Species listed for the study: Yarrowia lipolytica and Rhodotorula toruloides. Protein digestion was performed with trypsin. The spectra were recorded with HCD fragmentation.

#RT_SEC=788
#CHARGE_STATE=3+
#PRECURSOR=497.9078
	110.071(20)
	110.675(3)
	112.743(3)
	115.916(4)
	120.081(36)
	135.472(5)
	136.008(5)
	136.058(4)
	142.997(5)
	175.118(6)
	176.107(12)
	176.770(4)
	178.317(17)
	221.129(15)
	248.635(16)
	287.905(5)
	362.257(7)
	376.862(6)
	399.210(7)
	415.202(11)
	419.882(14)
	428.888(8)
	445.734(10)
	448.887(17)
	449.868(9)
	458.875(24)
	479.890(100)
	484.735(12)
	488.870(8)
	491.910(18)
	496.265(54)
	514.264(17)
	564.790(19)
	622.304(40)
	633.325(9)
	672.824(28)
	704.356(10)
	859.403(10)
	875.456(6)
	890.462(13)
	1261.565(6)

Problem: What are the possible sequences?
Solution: FTDTHSVAHPSHR (confidence 99%)

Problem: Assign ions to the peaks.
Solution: 110.071 (immonium H), 120.081 (immonium F), 175.118 (y1), 221.129 (a2), 248.635 (y4^2), 376.862 (y10^3), 399.210 (y3), 415.202 (y11^3), 445.734 (y8^2), 448.887 (y12^3), 491.910 (p-H2O^3), 496.265 (y4), 514.264 (y9^2), 564.790 (y10^2), 622.304 (y11^2), 633.325 (y5), 672.824 (y12^2), 704.356 (y6), 859.403 (b8), 890.462 (y8)